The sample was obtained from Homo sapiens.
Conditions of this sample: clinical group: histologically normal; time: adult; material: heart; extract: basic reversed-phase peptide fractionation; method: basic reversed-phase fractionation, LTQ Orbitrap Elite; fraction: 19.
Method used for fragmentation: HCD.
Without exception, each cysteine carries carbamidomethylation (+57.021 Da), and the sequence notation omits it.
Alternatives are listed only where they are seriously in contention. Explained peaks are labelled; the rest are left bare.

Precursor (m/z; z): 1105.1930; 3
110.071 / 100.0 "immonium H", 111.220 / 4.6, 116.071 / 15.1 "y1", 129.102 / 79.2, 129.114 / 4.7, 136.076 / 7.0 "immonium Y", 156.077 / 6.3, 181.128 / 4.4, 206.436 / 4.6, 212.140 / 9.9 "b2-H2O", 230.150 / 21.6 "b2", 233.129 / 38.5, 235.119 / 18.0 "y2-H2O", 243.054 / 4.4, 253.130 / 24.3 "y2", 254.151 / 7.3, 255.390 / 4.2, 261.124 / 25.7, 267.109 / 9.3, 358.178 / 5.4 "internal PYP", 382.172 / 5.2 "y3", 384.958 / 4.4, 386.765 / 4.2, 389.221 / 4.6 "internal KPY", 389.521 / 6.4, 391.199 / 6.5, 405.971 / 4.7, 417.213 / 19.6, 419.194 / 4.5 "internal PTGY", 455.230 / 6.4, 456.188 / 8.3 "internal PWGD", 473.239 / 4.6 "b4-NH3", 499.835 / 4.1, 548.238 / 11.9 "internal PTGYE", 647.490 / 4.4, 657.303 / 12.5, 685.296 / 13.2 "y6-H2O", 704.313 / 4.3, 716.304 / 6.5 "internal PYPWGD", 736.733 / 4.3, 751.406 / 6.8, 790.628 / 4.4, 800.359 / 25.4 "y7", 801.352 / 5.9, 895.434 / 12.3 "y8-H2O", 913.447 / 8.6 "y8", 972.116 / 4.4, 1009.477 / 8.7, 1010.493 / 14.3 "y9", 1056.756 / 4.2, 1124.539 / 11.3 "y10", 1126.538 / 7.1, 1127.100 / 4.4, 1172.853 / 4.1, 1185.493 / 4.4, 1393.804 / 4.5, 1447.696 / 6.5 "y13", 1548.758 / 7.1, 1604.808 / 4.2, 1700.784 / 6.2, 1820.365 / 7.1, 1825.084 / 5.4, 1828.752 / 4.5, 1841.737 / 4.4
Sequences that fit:
1. TKPYPWGDGNHTLFHNSHVNPLPTGYEHP isolated at M+1 - probable
Backbone bonds with an ion: 9 of 28 | Protein: Cytochrome c oxidase subunit 6A2, mitochondrial (COX6A2, Q02221) | Residues: 69-97 | Taxon: Homo sapiens | Precursor neutral mass: 3312.557 Da (M+1 peak)